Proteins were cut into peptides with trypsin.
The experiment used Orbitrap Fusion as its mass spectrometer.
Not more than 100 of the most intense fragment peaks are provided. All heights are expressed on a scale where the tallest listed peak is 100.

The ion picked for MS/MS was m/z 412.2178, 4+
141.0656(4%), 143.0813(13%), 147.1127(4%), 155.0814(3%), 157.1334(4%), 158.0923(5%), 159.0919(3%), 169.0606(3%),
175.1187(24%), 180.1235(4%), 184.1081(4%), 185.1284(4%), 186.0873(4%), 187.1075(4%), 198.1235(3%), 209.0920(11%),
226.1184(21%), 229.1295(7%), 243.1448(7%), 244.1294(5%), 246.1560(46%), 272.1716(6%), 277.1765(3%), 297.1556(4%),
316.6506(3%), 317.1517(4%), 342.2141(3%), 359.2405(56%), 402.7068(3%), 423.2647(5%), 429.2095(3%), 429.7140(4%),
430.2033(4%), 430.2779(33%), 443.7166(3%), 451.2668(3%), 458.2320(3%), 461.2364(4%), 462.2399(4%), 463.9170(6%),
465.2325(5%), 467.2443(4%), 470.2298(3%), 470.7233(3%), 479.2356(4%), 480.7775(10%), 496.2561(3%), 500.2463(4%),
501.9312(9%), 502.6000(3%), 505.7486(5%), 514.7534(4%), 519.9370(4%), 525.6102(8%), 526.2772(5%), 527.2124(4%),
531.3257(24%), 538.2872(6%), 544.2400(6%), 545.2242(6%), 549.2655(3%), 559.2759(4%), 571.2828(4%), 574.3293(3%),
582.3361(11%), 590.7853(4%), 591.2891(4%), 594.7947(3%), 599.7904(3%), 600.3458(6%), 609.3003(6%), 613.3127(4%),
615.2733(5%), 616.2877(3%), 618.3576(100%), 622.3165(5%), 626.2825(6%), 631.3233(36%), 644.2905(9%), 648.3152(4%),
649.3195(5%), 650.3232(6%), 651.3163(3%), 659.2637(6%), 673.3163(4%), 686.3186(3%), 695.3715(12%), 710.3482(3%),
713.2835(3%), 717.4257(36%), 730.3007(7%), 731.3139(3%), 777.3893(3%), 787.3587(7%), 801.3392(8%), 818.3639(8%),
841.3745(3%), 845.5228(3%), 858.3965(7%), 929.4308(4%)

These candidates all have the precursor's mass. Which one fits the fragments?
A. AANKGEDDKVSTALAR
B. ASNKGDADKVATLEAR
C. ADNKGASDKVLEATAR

Choose A, AANKGEDDKVSTALAR. Matched b and y fragment ions: 22 for A, 5 for B and 6 for C.

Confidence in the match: secure, 99%
Labelled peaks:
m/z 143.0813: b(2)
m/z 157.1334: internal AL-CO
m/z 158.0923: y(1)-NH3
m/z 175.1187: y(1)
m/z 180.1235: y(3)++
m/z 184.1081: b(4)-H2O++
m/z 185.1284: internal AL
m/z 186.0873: internal AN
m/z 187.1075: internal VS
m/z 229.1295: a(3)
m/z 243.1448: internal NK
m/z 244.1294: internal DK
m/z 246.1560: y(2)
m/z 342.2141: y(3)-NH3
m/z 359.2405: y(3)
m/z 423.2647: y(8)++
m/z 429.2095: internal NKGE
m/z 430.2779: y(4)
m/z 463.9170: y(13)+++
m/z 480.7775: y(9)++
m/z 501.9312: y(14)+++
m/z 505.7486: b(10)-H2O++
m/z 514.7534: b(10)++
m/z 525.6102: y(15)+++
m/z 531.3257: y(5)
m/z 538.2872: y(10)++
m/z 549.2655: b(11)-H2O++
m/z 571.2828: b(6)
m/z 599.7904: b(12)-H2O++
m/z 600.3458: y(6)-H2O
m/z 618.3576: y(6)
m/z 622.3165: y(12)-H2O++
m/z 631.3233: y(12)++
m/z 695.3715: y(13)++
m/z 717.4257: y(7)
m/z 801.3392: b(8)
m/z 845.5228: y(8)
m/z 929.4308: b(9)